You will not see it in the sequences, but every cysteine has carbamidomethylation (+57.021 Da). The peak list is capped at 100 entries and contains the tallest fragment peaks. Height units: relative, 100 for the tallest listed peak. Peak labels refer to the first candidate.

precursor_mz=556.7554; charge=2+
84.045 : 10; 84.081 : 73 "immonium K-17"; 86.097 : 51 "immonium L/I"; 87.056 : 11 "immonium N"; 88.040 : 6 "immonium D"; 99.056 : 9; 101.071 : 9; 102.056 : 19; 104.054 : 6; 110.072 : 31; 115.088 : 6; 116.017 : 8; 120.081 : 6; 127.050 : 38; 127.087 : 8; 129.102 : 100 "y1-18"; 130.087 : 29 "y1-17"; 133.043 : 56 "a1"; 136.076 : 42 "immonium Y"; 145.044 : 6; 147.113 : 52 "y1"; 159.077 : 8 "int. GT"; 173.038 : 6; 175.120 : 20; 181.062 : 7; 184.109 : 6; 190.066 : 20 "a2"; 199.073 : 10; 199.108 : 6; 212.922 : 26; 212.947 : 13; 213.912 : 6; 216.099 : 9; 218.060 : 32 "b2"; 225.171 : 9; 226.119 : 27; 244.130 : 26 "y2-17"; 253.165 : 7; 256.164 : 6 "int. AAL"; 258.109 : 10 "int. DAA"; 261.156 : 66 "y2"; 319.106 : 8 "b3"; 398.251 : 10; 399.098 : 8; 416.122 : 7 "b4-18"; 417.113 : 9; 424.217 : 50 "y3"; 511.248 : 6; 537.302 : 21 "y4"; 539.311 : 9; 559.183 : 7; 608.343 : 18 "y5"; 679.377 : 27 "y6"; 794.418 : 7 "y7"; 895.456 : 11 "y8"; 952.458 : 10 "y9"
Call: CGTDAALYNK
Estimated probability: 0.99
Modifications: only the fixed ones
Formula: C46H73N13O17S
Calculated mass: 1111.4968 Da
Mass error: -0.5 ppm
Share of listed intensity explained: 68%
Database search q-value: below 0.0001
Organism: Dreissena polymorpha
Neutral mass: 1111.496 Da

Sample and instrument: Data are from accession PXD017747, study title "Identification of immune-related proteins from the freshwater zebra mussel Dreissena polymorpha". Species sampled: Dreissena polymorpha. Enzyme used for proteolysis: trypsin. Source instrument: Q Exactive HF.